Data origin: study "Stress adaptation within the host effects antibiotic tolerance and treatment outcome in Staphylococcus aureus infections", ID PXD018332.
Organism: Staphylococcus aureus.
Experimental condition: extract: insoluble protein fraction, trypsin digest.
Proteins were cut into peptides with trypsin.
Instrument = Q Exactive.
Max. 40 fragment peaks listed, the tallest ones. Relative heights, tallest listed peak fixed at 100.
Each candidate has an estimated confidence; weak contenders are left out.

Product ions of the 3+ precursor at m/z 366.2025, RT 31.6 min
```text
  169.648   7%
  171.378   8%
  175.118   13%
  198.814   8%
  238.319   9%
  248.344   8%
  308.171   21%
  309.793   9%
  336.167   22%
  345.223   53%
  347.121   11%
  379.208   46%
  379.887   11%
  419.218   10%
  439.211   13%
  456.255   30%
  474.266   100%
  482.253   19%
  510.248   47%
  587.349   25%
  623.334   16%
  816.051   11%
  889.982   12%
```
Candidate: AHVAMIEAVR
Estimated probability: 0.99
Modifications: none | Elemental formula: C47H81N15O13S | Monoisotopic mass: 1095.5859 Da | Precursor error: -0.2 ppm | Intensity explained: 75% | Bonds covered: 6 of 9 | Species: Staphylococcus aureus | Neutral mass: 1095.586 Da | Stretches of unproven order: A1-V3, A8-V9
Marked peaks: 175.12: y1; 345.22: y3; 474.27: y4; 587.35: y5; 308.17: b3; 379.21: b4; 510.25: b5; 623.33: b6; 456.26: y4-H2O; 482.25: a5; 439.21: int(HVAM)